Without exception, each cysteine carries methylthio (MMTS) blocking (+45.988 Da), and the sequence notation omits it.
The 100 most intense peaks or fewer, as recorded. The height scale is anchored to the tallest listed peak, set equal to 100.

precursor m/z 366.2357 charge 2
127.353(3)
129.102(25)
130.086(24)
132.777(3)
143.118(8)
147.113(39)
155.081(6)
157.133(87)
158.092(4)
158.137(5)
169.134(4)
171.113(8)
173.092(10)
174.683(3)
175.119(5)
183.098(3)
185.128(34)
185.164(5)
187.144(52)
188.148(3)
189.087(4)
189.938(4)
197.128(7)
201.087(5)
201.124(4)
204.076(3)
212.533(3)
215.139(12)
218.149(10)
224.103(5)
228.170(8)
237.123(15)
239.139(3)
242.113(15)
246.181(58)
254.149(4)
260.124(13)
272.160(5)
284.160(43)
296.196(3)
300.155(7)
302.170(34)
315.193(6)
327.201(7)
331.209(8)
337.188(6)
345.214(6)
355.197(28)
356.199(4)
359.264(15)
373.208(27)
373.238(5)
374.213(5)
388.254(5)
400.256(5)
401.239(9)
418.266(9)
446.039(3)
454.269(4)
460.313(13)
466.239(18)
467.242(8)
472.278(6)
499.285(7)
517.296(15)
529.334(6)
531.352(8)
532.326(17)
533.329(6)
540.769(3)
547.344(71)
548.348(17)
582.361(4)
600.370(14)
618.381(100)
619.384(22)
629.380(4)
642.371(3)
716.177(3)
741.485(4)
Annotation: y1 = 147.11; y2 = 246.18; y3 = 359.26; y4 = 460.31; y5 = 547.34; y6 = 618.38; b2 = 185.13; b3 = 272.16; b4 = 373.21; y1-18 = 129.10; y1-17 = 130.09; y2-18 = 228.17; y5-18 = 529.33; y6-18 = 600.37; b3-18 = 254.15; b4-18 = 355.20; a2 = 157.13; a4 = 345.21; internal-TL-28 = 187.14; internal-ST = 189.09; internal-TL-18 = 197.13; internal-TL = 215.14; internal-AST-18 = 242.11; internal-AST = 260.12; internal-STL-18 = 284.16; internal-STL = 302.17; internal-STLV = 401.24; a2 13C = 158.14; internal-TL-28 13C = 188.15; b4-18 13C = 356.20; b4 13C = 374.21; y5 13C = 548.35; y6 13C = 619.38
Peptide: LASTLVK (prob. 0.99)
Formula: C33H62N8O10
Monoisotopic mass: 730.4589 Da
Mass error: -2.8 ppm
Matched intensity: 74%
Backbone bonds with an ion: 6 of 6
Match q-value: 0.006
Protein match: Clathrin heavy chain (AXG93_2402s1260, A0A176VTJ1)
Protein's organism: Marchantia polymorpha
Residues whose order the peaks leave open: none

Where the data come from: The specimen is from Marchantia polymorpha. Cleavage enzyme: trypsin. Tandem mass spectra were obtained on Orbitrap Exploris 480 by means of HCD fragmentation.